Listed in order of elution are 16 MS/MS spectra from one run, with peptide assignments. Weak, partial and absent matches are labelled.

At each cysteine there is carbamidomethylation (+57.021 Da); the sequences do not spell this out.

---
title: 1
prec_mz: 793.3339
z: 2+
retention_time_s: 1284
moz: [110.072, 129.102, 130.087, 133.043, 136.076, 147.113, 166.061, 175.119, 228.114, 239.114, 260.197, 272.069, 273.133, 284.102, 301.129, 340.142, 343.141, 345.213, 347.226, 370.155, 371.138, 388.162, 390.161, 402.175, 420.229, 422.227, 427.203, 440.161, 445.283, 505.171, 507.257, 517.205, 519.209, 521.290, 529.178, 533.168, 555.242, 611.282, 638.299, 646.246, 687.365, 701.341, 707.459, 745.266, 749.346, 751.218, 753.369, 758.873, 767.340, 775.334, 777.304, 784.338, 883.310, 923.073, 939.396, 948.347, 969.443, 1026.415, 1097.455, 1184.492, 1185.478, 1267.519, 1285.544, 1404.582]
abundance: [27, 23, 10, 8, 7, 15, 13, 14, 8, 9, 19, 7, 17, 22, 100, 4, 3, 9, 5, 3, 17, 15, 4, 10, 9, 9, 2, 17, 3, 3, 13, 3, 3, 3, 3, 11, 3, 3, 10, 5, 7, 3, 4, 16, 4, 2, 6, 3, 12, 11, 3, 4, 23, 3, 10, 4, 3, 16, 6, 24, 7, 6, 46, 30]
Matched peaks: 147.113 is y1, 260.197 is y2, 347.226 is y3, 507.257 is y4, 638.299 is y5, 767.340 is y6, 939.396 is y8, 1026.415 is y9, 1097.455 is y10, 1184.492 is y11, 1285.544 is y12, 301.129 is b2, 402.175 is b3, 129.102 is y1-H2O, 130.087 is y1-NH3, 1267.519 is y12-H2O, 1404.582 is y13-H2O, 273.133 is a2, 784.338 is parent-H2O++, 239.114 is int(HT), 110.072 is imm H, 133.043 is imm C(cam), 136.076 is imm Y
Proposed peptide: YHTSASGDEMCSLK
ID confidence: 0.99
Runners-up: none

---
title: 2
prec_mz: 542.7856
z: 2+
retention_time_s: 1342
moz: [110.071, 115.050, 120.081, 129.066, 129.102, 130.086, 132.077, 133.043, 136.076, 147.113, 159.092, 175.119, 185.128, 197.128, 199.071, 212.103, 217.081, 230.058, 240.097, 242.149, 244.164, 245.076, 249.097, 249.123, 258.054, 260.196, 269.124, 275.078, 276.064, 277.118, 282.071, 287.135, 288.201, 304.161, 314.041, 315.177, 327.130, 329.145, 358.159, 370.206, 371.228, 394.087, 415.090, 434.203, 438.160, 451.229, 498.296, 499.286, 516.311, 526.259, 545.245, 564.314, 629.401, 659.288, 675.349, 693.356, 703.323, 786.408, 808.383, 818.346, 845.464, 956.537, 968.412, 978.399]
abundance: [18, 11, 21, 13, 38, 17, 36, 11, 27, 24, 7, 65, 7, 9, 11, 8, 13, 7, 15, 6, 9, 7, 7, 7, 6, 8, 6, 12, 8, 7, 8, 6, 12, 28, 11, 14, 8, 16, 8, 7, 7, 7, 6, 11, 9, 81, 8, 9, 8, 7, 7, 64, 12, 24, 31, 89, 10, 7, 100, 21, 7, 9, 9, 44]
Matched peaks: 147.113 is y1, 260.196 is y2, 516.311 is y4, 629.401 is y5, 845.464 is y7, 240.097 is b2, 327.130 is b3, 129.102 is y1-H2O, 130.086 is y1-NH3, 371.228 is y3-NH3, 499.286 is y4-NH3, 438.160 is b4-H2O, 212.103 is a2
Proposed peptide: (pyro)-QQSEIQQIK
ID confidence: 0.90
Runners-up: none

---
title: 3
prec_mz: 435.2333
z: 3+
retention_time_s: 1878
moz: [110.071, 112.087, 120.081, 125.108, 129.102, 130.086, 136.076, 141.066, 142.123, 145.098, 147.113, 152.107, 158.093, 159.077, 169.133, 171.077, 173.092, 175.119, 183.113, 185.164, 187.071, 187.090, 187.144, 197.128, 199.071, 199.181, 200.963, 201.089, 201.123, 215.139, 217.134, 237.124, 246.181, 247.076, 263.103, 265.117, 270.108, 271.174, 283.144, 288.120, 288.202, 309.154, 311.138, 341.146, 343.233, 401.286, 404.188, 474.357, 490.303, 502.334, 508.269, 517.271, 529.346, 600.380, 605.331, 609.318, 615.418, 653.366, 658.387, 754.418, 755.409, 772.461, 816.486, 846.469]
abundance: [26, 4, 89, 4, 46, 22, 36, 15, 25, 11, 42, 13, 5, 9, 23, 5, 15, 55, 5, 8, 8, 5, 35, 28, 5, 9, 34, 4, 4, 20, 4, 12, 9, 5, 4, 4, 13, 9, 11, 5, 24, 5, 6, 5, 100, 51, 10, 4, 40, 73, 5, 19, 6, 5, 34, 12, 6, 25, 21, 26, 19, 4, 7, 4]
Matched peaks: 175.119 is y1, 288.202 is y2, 401.286 is y3, 502.334 is y4, 615.418 is y5, 816.486 is y7, 187.071 is b2, 288.120 is b3, 158.093 is y1-NH3, 271.174 is y2-NH3, 270.108 is b3-H2O, 341.146 is b4-H2O, 159.077 is a2, 112.087 is imm R-NH3
Proposed peptide: ADTAESNLTLIR
ID confidence: 0.99
Runners-up: none

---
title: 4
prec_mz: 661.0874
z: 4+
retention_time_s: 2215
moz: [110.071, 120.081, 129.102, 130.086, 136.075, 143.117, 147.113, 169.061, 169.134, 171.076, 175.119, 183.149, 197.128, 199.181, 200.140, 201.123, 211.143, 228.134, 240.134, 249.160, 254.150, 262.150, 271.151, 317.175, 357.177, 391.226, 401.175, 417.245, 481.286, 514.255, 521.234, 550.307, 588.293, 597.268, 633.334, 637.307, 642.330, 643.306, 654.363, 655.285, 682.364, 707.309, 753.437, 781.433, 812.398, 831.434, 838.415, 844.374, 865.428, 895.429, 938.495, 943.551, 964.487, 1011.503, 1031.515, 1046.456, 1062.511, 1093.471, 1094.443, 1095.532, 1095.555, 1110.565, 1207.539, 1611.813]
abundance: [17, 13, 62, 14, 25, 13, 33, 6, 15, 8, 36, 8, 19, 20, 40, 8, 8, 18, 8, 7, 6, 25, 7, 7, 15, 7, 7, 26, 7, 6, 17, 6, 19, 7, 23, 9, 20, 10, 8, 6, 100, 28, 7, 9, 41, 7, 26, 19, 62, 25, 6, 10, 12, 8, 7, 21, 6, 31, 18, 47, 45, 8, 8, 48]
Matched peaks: 147.113 is y1, 838.415 is y14++, 271.151 is b2, 481.286 is b4, 682.364 is b6, 781.433 is b7, 391.226 is b7++, 938.495 is b17++, 129.102 is y1-H2O, 130.086 is y1-NH3, 865.428 is y15-NH3++, 550.307 is b5-H2O, 753.437 is a7
Proposed peptide: NRPISNVNAPVDNVQKEETEM(ox)LK
ID confidence: 0.90
Runners-up: none
Looks chimeric with: IYAMHWGSDSR (2+, m/z 661.80): 175.119 is y1, 262.150 is y2, 521.234 is y5, 707.309 is y6, 844.374 is y7, 1046.456 is y9

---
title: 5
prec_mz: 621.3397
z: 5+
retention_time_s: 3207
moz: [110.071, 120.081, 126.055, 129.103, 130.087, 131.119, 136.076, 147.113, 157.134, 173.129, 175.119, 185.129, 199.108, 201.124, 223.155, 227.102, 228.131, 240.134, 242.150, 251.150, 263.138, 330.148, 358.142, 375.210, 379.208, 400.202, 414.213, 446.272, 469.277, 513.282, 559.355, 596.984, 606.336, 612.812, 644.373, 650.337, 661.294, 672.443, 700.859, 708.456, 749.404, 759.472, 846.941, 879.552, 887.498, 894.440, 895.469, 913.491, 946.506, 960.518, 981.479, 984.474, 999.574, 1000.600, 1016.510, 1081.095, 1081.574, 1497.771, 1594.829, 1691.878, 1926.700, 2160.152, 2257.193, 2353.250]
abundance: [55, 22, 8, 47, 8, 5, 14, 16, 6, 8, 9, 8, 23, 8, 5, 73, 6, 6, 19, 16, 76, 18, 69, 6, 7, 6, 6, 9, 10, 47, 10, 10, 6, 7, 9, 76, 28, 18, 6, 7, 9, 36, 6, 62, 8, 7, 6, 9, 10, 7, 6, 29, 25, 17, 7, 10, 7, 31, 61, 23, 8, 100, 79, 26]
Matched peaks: 147.113 is y1, 469.277 is y4, 2160.152 is y20, 2257.193 is y21, 251.150 is b2, 414.213 is b3, 513.282 is b4, 650.337 is b5, 749.404 is b6, 375.210 is b6++, 129.103 is y1-H2O, 130.087 is y1-NH3, 223.155 is a2, 110.071 is imm H, 136.076 is imm Y
Proposed peptide: HIYVHVPPPEAPEDRPARPIAPPPPPQK
ID confidence: 0.90
Runners-up: none

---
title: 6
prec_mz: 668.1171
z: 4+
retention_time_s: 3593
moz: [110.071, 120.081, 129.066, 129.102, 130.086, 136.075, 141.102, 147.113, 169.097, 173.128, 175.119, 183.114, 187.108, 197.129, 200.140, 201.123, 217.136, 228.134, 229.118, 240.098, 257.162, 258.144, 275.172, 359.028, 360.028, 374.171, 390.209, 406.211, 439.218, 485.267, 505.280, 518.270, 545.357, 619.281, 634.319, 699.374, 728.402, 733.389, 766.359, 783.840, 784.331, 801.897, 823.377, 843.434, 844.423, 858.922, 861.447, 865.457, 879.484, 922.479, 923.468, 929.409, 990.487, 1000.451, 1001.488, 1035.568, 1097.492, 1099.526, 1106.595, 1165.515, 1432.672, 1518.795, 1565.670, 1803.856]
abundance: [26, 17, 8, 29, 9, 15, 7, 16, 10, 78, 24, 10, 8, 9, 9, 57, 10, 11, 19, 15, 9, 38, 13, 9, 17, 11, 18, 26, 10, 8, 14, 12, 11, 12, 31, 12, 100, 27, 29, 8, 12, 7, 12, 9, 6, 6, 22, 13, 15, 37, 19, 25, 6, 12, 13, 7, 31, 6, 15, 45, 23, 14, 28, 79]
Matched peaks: 175.119 is y1, 390.209 is y4, 518.270 is y6, 728.402 is y8, 865.457 is y9, 922.479 is y10, 1035.568 is y11, 1106.595 is y12, 1518.795 is y17, 201.123 is b2, 258.144 is b3, 485.267 is b5, 183.114 is b2-H2O, 173.128 is a2, 110.071 is imm H
Proposed peptide: SLGLNPDKVNINGGAIALGHPIGASGAR
ID confidence: 0.90
Runners-up: none
Looks chimeric with: DKENHAQVQDVGEDLEQVEVMQK (4+, m/z 667.82): 147.113 is y1, 275.172 is y2, 406.211 is y3, 505.280 is y4, 634.319 is y5, 733.389 is y6, 861.447 is y7, 990.487 is y8, 1165.515 is b10, 1565.670 is b14

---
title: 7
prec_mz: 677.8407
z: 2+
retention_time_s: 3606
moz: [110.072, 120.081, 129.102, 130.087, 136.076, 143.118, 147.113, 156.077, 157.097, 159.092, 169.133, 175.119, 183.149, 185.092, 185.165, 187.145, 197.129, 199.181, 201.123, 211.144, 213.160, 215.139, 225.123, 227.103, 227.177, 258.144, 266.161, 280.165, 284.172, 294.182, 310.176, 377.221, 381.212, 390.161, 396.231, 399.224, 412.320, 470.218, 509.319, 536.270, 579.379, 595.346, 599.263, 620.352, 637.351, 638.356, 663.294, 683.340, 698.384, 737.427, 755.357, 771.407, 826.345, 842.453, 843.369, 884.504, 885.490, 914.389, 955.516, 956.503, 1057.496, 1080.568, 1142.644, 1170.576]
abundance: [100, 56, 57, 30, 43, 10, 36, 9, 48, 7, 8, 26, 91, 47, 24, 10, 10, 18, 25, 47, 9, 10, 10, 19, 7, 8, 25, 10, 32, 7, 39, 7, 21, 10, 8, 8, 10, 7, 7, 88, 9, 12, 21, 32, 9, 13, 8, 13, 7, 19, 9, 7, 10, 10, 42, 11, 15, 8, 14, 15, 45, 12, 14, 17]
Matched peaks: 147.113 is y1, 310.176 is y2, 536.270 is y4, 683.340 is y5, 843.369 is y6, 1057.496 is y8, 1170.576 is y9, 185.092 is b2, 399.224 is b4, 129.102 is y1-H2O, 130.087 is y1-NH3, 826.345 is y6-NH3, 470.218 is y7-NH3++, 280.165 is b3-H2O, 381.212 is b4-H2O, 157.097 is a2, 120.081 is imm F, 136.076 is imm Y
Proposed peptide: SPLTICFPEYK
ID confidence: 0.99
Runners-up: none

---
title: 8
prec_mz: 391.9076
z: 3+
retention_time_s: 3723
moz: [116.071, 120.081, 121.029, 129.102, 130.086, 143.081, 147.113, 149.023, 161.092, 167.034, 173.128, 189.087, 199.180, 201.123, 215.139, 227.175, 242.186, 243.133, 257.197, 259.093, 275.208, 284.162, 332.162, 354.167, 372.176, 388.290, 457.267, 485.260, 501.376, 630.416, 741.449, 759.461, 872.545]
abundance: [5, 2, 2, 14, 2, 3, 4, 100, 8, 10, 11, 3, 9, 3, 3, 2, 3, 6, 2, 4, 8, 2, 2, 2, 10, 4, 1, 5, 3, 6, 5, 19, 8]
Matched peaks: 147.113 is y1, 275.208 is y2, 388.290 is y3, 501.376 is y4, 630.416 is y5, 759.461 is y6, 872.545 is y7, 189.087 is b2, 129.102 is y1-H2O, 130.086 is y1-NH3, 257.197 is y2-H2O, 741.449 is y6-H2O, 284.162 is b3-H2O, 161.092 is a2, 354.167 is int(IEE-H2O), 372.176 is int(IEE), 485.260 is int(LIEE)
Proposed peptide: TSLIEELIKK
ID confidence: 0.99
Runners-up: none

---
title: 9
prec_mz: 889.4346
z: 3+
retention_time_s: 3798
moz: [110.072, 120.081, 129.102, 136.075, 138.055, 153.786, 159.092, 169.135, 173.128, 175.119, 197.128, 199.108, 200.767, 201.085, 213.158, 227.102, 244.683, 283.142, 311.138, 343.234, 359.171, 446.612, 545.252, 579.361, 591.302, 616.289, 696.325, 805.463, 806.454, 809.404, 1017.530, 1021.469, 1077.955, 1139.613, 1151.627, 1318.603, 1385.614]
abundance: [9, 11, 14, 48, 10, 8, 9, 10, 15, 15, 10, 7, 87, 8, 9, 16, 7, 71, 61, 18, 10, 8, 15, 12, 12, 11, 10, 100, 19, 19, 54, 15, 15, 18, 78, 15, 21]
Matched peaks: 175.119 is y1, 579.361 is y4, 805.463 is y6, 1017.530 is y8, 591.302 is b5, 110.072 is imm H, 136.075 is imm Y, 159.092 is imm W
Proposed peptide: GPWIHPEIDNPEYTPDPELYKR
ID confidence: 0.60
Runners-up: none

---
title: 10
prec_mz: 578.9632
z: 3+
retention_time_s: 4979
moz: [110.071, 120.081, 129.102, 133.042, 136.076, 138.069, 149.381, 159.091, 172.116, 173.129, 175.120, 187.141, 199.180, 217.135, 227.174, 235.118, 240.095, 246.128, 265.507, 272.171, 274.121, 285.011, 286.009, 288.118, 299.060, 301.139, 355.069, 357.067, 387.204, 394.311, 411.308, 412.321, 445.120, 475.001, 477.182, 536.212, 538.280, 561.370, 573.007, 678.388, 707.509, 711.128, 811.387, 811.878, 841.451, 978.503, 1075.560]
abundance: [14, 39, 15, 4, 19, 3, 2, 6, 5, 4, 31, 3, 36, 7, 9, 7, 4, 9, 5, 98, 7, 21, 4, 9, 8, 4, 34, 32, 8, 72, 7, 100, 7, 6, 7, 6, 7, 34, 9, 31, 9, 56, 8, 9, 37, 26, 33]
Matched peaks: 175.120 is y1, 272.171 is y2, 811.387 is y14++, 227.174 is b2, 387.204 is b3, 199.180 is a2, 536.212 is int(CLFD), 120.081 is imm F, 133.042 is imm C(cam)
Proposed peptide: IICLFDVDGTLTDPR
ID confidence: 0.90
Runners-up: none

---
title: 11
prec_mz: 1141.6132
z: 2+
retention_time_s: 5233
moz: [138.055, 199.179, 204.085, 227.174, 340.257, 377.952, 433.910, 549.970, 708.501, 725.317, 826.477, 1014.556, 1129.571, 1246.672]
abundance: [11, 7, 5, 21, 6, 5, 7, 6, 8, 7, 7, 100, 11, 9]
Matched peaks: 1014.556 is y9, 1129.571 is y10, 227.174 is b2, 340.257 is b3, 199.179 is a2
Proposed peptide: ILLLDEATANVDPTTDALIQR
ID confidence: 0.60
Runners-up: none

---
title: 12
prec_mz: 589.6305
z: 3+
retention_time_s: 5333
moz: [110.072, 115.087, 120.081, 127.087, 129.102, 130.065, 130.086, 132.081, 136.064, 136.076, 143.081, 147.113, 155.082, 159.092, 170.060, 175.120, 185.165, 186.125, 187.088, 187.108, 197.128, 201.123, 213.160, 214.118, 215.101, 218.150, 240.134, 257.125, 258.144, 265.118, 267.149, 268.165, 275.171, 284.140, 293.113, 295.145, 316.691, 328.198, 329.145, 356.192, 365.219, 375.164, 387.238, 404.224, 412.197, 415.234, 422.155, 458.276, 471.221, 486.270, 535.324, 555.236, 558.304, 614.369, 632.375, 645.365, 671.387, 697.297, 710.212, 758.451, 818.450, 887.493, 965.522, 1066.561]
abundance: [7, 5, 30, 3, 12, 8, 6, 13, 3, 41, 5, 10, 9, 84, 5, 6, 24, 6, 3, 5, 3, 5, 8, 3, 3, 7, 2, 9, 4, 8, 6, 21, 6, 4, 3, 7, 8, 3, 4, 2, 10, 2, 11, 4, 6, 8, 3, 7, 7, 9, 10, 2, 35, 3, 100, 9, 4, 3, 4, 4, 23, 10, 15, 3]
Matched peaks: 147.113 is y1, 218.150 is y2, 365.219 is y3, 535.324 is y5, 268.165 is y5++, 632.375 is y6, 316.691 is y6++, 818.450 is y7, 143.081 is b2, 257.125 is b3, 356.192 is b4, 471.221 is b5, 129.102 is y1-H2O, 130.086 is y1-NH3, 201.123 is y2-NH3, 115.087 is a2, 328.198 is a4, 127.087 is int(PG-CO), 155.082 is int(PG), 186.125 is int(NV-CO), 187.108 is int(VD-CO), 214.118 is int(NV), 215.101 is int(VD), 284.140 is int(WP), 329.145 is int(NVD), 415.234 is int(PGLF), 486.270 is int(PGLFA), 120.081 is imm F, 136.076 is imm Y, 159.092 is imm W
Proposed peptide: AANVDVESYWPGLFAK
ID confidence: 0.99
Runners-up: none

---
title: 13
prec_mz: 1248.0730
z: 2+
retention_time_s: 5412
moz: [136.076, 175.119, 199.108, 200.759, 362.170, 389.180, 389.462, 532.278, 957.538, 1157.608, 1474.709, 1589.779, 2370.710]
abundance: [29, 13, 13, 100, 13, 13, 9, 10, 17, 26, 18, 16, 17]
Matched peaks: 175.119 is y1, 532.278 is y4, 957.538 is y8, 1157.608 is y10, 1474.709 is y13, 1589.779 is y14, 199.108 is b2, 362.170 is b3, 389.180 is int(PYQ), 136.076 is imm Y
Proposed peptide: TPYQSEAEDTTDAELQALLEDR
ID confidence: 0.90
Runners-up: none

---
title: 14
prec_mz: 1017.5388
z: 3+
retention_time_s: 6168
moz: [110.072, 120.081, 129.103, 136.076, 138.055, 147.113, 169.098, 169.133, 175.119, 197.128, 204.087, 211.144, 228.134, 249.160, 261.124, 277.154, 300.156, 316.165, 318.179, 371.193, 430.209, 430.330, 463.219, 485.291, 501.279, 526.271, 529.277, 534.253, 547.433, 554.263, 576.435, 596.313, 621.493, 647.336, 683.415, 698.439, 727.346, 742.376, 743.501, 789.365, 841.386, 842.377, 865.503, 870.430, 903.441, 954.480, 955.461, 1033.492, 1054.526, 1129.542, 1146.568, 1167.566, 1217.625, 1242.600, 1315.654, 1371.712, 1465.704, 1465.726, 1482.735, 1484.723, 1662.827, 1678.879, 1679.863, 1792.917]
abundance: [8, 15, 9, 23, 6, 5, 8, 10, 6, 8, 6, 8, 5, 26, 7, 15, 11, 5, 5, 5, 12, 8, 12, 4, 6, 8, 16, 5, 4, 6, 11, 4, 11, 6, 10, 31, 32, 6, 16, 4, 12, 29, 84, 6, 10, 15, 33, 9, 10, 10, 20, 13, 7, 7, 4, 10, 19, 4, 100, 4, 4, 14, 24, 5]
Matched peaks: 147.113 is y1, 318.179 is y3, 526.271 is y5, 727.346 is y8, 841.386 is y9, 954.480 is y10, 1167.566 is y12, 1482.735 is y15, 1678.879 is y17, 277.154 is b2, 463.219 is b4, 647.336 is b6, 1033.492 is b10, 1146.568 is b11, 129.103 is y1-H2O, 1465.726 is y15-NH3, 1129.542 is b11-NH3, 249.160 is a2, 169.098 is int(PA), 169.133 is int(PV-CO), 197.128 is int(PV), 211.144 is int(LP), 228.134 is int(NI), 300.156 is int(IAD), 316.165 is int(PAF), 371.193 is int(ADLA), 430.209 is int(PAFN), 529.277 is int(PAFNV), 110.072 is imm H, 120.081 is imm F, 136.076 is imm Y
Proposed peptide: YIADLAGNTNIILPVPAFNVINGGSHAGNK
ID confidence: 0.90
Runners-up: none

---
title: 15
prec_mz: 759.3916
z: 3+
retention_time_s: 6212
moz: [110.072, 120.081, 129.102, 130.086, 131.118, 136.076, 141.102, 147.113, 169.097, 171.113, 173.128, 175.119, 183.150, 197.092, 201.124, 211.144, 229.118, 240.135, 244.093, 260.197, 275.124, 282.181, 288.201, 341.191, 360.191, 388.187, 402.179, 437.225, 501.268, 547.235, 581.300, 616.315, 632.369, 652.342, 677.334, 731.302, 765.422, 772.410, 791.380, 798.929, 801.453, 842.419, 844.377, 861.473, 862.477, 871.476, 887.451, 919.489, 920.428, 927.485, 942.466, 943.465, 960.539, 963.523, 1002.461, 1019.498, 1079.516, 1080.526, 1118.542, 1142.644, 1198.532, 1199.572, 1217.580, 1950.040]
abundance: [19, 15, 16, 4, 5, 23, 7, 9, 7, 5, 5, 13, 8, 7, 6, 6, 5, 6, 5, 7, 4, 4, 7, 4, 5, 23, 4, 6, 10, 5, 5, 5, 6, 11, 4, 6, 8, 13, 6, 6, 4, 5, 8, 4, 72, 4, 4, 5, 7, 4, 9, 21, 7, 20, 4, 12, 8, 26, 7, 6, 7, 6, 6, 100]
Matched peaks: 175.119 is y1, 581.300 is y5, 652.342 is y6, 765.422 is y7, 862.477 is y8, 963.523 is y9, 402.179 is b3, 731.302 is b6, 844.377 is b7, 282.181 is int(PLA), 136.076 is imm Y
Proposed peptide: LCQVDDLLDQLTPLATAYAR
ID confidence: 0.90
Runners-up: none

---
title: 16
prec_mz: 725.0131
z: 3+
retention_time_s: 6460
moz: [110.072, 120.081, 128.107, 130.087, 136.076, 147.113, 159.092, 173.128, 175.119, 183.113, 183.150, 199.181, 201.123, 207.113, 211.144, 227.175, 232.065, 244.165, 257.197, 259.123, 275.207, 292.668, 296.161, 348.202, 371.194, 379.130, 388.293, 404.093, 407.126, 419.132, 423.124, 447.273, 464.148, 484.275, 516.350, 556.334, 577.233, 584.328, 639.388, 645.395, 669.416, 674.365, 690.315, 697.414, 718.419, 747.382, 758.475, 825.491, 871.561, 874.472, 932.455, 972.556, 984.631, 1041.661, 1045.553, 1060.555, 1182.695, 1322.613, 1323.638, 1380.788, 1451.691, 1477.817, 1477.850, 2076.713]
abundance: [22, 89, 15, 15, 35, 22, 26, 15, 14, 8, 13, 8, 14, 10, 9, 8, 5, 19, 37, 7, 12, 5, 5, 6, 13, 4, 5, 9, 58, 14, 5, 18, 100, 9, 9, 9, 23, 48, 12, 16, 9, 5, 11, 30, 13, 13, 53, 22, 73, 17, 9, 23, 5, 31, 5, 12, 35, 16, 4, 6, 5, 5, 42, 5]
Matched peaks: 147.113 is y1, 674.365 is y5, 874.472 is y7, 1060.555 is y8, 1451.691 is y11, 201.123 is b2, 130.087 is y1-NH3, 183.113 is b2-H2O, 173.128 is a2, 110.072 is imm H, 120.081 is imm F, 136.076 is imm Y, 159.092 is imm W
Proposed peptide: VTSFDTAEDFWSLYNHIK
ID confidence: 0.90
Runners-up: none

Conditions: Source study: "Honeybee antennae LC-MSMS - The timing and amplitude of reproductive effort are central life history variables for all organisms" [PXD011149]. Organism of origin: Apis mellifera. Proteins were proteolysed with trypsin. Measured on Q Exactive.